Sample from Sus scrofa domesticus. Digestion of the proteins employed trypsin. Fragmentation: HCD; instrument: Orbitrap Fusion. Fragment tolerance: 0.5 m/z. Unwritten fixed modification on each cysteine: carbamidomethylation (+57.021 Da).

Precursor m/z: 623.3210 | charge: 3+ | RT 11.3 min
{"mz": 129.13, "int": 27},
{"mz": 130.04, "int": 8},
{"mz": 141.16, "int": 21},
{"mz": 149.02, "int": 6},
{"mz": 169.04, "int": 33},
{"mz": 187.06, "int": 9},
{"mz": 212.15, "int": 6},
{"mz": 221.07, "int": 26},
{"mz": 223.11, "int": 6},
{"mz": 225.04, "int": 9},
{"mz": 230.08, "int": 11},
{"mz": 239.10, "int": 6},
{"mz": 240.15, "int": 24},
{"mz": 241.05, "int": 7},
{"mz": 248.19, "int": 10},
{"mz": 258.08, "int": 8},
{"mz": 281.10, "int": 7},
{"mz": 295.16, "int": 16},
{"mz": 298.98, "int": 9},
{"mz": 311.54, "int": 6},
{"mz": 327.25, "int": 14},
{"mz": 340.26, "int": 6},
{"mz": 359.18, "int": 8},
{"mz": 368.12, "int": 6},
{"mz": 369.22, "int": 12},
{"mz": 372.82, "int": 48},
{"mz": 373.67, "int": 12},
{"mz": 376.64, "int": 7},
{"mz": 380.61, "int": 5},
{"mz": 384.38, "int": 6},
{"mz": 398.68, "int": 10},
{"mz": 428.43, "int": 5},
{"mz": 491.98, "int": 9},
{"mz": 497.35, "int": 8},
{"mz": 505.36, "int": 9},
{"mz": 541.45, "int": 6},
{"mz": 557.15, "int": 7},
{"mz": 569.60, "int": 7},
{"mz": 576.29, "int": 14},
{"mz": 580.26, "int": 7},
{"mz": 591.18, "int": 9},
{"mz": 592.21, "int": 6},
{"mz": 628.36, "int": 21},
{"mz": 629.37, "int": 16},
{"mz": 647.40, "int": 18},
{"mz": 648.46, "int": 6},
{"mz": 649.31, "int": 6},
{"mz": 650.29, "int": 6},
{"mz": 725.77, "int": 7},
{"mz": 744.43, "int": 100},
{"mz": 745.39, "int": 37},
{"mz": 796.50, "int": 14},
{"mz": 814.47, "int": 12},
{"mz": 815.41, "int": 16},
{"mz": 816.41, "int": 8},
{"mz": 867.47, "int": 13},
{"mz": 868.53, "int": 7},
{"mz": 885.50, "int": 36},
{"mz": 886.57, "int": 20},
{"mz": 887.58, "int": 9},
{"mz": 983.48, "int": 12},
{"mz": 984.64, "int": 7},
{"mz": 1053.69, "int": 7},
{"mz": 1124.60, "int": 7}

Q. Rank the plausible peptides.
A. AGEPTKTEAPAAPAAQETK
Certainty: very high

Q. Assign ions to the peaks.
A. 129.13 [b2], 240.15 [b3-H2O], 248.19 [y2], 258.08 [b3], 327.25 [a4], 359.18 [y3-H2O], 372.82 [y7^2], 491.98 [b10^2], 505.36 [y4], 576.29 [y5], 647.40 [y6], 648.46 [y6 iso1], 744.43 [y7], 745.39 [y7 iso1], 796.50 [b8-H2O], 814.47 [b8], 815.41 [y8], 816.41 [y8 iso1], 867.47 [b9-H2O], 885.50 [b9], 983.48 [y10], 984.64 [y10 iso1], 1053.69 [b11], 1124.60 [b12]

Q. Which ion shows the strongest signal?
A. m/z 744.43 is assigned as y7, that is, the last 7 residues (PAAQETK), charge 1+.

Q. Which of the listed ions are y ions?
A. y2, y4, y5, y6, y7, y8 and y10.

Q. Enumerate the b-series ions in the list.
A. b2, b3, b8, b9, b10, b11 and b12.

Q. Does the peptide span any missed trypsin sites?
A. 1 left uncut: after K6.